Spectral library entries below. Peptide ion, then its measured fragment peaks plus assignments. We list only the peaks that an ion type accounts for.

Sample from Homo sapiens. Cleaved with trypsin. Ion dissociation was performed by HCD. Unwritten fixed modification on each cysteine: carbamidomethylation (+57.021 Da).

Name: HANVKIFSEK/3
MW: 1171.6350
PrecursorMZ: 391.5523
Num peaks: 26
110.071 442 imm(H)
120.081 209 imm(F)
129.102 999 y1-H2O
130.086 237 y1-NH3
147.113 245 y1
181.108 82 a2
186.087 51 int AN
209.103 355 b2
233.164 77 int IF-CO
258.144 128 y2-H2O
261.160 58 int IF
275.659 47 b5^2+
276.155 106 y2
305.135 362 b3-H2O
323.146 331 b3
323.195 129 b6-H2O^2+
332.199 135 b6^2+
363.186 302 y3
394.220 243 a4
422.214 512 b4
492.246 65 y4-H2O
510.256 546 y4
518.296 68 y9^2+
550.308 112 b5
623.340 392 y5
751.436 63 y6
Probability correct: 0.99

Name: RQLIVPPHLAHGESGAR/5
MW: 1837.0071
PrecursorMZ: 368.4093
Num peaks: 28
70.065 459 imm(P)
72.081 262 imm(V)
84.044 42 imm(E-H2O)
86.096 999 imm(L/I)
110.071 111 imm(H)
169.132 73 int VP-CO
175.118 33 y1
185.126 41 int LA
197.127 50 int VP
235.117 97 int PH
251.148 30 int HL
257.171 28 a2
285.165 197 b2
345.506 84 y10^3+
357.167 31 y7^2+
370.253 85 a3
377.858 92 y11^3+
398.248 193 b3
410.208 332 y12^3+
449.225 32 y9^2+
494.302 33 b4-NH3
511.334 71 b4
517.756 101 y10^2+
566.282 206 y11^2+
576.266 70 y6
614.806 70 y12^2+
713.326 34 y7
784.358 40 y8
Probability correct: 0.99

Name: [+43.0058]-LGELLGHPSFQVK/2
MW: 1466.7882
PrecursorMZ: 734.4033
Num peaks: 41
120.081 103 imm(F)
129.102 182 a1
130.086 79 y1-NH3
147.113 135 y1
157.097 113 b1
171.113 61 int LG
187.071 105 int GE
195.087 42 int GH
200.139 72 int QV-CO
214.118 193 b2
228.134 93 int QV
246.181 118 y2
300.155 303 int GEL
315.165 62 a3
343.161 659 b3
374.239 44 y3
413.240 86 int GELL
421.729 59 y7^2+
450.238 44 y8^2+
456.245 290 b4
460.217 95 int PSFQ
504.282 47 y4-NH3
506.784 91 y9^2+
521.306 55 y4
559.284 102 int PSFQV
563.325 130 y10^2+
569.323 55 b5
608.337 96 y5
656.356 161 y12^2+
705.392 999 y6
725.888 141 precursor-NH3^2+
763.411 119 b7
824.444 81 y7-H2O
842.451 171 y7
881.460 51 y8-H2O
899.473 697 y8
1012.557 406 y9
1125.644 152 y10
1205.604 43 b11-NH3
1222.619 100 b11
1321.693 49 b12
Probability correct: 0.99